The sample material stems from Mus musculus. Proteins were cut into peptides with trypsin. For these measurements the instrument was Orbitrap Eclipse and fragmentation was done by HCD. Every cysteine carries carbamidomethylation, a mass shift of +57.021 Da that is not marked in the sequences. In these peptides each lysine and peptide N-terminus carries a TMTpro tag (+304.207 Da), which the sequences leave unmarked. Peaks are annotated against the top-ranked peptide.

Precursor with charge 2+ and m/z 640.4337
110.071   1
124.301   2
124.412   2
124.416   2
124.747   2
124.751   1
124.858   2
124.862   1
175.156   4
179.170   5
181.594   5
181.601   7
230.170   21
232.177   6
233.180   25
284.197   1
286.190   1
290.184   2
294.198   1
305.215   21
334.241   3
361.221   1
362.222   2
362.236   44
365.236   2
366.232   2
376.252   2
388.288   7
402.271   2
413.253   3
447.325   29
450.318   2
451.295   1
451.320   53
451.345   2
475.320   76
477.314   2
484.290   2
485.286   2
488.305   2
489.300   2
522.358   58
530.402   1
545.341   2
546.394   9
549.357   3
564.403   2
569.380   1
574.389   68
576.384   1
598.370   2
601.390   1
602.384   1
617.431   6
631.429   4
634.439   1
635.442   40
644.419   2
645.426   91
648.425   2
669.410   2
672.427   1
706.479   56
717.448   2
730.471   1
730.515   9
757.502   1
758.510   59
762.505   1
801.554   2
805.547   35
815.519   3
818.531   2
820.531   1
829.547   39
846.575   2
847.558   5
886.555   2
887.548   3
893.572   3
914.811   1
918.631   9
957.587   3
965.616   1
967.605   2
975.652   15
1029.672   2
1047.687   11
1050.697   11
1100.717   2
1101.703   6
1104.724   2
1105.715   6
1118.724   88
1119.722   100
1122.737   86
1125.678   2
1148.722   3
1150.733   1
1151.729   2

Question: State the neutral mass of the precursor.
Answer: Mass (neutral) 1278.853 Da, computed as (m/z − 1.00728) × 2.

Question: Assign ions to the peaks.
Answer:
- y1+, 451.32
- y2+, 522.36
- y3+, 635.44
- y4+, 706.48
- y5+, 805.55
- y6+, 918.63
- b1+, 362.24
- b2+, 475.32
- b3+, 574.39
- b4+, 645.43
- b5+, 758.51
- b6+, 829.55
- y3-H2O+, 617.43
- a1+, 334.24
- a2+, 447.33
- a3+, 546.39
- a5+, 730.52
- a6+, 801.55
- precursor-H2O++, 631.43
- int IVA, 284.20
- cleaved tag, 305.22

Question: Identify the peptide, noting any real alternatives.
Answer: {"GIVALAK": "95%"}

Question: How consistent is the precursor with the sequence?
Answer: Calculation gives m/z 640.4333, hence an error of +0.6 ppm.

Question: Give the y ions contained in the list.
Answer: y1, y2, y3, y4, y5 and y6.

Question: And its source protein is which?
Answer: Aldo-keto reductase family 1 member C18 (Akr1c18, Q8K023), residues 264 to 270; it is shared, with other genes numbering 2.

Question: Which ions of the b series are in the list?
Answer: b1, b2, b3, b4, b5 and b6.